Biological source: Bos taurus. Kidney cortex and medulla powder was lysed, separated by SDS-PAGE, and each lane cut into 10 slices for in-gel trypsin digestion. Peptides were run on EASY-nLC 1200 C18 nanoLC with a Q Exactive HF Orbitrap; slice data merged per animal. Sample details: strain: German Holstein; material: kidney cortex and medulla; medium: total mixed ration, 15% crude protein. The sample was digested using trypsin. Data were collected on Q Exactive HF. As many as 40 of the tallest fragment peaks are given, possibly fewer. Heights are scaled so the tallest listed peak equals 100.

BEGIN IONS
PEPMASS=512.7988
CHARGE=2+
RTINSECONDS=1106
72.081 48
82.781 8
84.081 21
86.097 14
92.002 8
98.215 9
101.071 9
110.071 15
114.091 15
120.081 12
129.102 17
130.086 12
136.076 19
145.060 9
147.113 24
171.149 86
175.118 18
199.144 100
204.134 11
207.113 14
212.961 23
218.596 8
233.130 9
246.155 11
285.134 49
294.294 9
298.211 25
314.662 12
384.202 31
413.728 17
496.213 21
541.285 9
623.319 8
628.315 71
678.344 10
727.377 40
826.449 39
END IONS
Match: VVVVSSAAHR
Confidence in the match: 0.99
PTMs: none
Chemical formula: C44H77N15O13
Monoisotopic mass: 1023.5825 Da
Backbone bonds with an ion: 5 of 9
Source protein: Dehydrogenase/reductase SDR family member 13 (DHRS13, Q17QU7)
Species: Bos taurus
Residues whose order the peaks leave open: S6-H9
Interpreted peaks:
| m/z | ion |
|---|---|
| 199.144 | b2 |
| 171.149 | a2 |
| 628.315 | y6 |
| 72.081 | immonium V |
| 727.377 | y7 |
| 826.449 | y8 |
| 298.211 | b3 |
| 175.118 | y1 |
| 413.728 | y8++ |
| 110.071 | immonium H |
| 314.662 | y6++ |
| 541.285 | y5 |